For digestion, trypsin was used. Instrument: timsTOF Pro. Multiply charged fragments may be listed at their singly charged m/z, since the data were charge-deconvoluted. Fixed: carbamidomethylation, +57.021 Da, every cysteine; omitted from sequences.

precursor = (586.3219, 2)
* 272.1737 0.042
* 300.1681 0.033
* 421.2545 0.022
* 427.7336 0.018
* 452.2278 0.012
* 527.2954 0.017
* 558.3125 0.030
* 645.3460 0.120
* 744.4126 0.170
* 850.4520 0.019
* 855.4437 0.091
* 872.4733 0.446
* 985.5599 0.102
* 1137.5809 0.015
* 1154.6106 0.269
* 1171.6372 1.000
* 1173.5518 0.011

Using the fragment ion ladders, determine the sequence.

With a charge of 2+, the precursor at m/z 586.3219 amounts to 1170.629 Da as a neutral molecule.

y fragments, read from the C-terminus, starting with one water and one proton (19.018):
y ion 421.2545: +402.2367 = a gap of unknown composition
y ion 558.3125: +137.0580 = H
y ion 645.3460: +87.0335 = S
y ion 744.4126: +99.0666 = V
y ion 872.4733: +128.0607 = Q
y ion 985.5599: +113.0866 = L/I
Remaining mass between the last y ion and MH+: 186.08 = W

b ions: N-terminus first, starting mass one proton (1.007):
b2 300.1681: +299.1608 = a gap that fits L/I + W (order open)
b4 527.2954: +227.1273 = a gap that fits A + R, or L/I + N, or Q + V (order open)
b ion 850.4520: +323.1566 = a gap that fits H + W (order open)
Step from the final b ion to the whole peptide (MH+ - H2O): 303.17 = a gap that fits F + R (order open)

b 850.4520 plus y 421.2545 differs from the neutral mass plus two protons by 99.06 = V

Sequence with mass gaps: WLQVSHV[303.17]. Read L as L or I.

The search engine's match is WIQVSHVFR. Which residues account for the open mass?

FR weighs 303.170, for the gap of 303.17.
Total: 1170.630 Da calculated, 1170.629 Da from the precursor.

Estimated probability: 99%
Ions assigned: y3 421.2545, y4 558.3125, y5 645.3460, y6 744.4126, y7 872.4733, y8 985.5599, b2 300.1681, b4 527.2954, b7 850.4520, y7-NH3 855.4437, y7-H2O 2+ 427.7336, a2 272.1737, parent 1171.6372